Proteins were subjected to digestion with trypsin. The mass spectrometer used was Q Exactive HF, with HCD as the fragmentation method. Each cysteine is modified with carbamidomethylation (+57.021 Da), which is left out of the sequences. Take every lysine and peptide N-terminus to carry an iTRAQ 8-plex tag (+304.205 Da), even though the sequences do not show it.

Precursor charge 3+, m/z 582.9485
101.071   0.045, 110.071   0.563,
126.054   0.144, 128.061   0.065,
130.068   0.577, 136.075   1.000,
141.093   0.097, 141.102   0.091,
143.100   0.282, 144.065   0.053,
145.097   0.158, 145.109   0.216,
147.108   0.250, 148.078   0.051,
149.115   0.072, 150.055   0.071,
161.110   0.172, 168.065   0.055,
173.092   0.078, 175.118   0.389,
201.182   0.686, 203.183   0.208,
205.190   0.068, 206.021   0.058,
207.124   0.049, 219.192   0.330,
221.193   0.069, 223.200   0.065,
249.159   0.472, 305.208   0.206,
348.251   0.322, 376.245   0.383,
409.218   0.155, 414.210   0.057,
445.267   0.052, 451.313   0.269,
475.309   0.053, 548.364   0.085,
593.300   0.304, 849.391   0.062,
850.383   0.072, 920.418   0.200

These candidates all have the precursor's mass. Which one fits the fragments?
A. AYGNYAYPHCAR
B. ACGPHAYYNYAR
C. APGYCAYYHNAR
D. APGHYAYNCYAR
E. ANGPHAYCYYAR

B - ACGPHAYYNYAR. b and y ions matched: 2 for A, 7 for B, 2 for C, 3 for D and 3 for E.

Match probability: 0.99
Labelled peaks: 136.075 imm(Y), 110.071 imm(H), 175.118 y1, 376.245 b1, 348.251 a1, 593.300 b3, 920.418 y7, 409.218 y3, 849.391 y6, 414.210 b5^2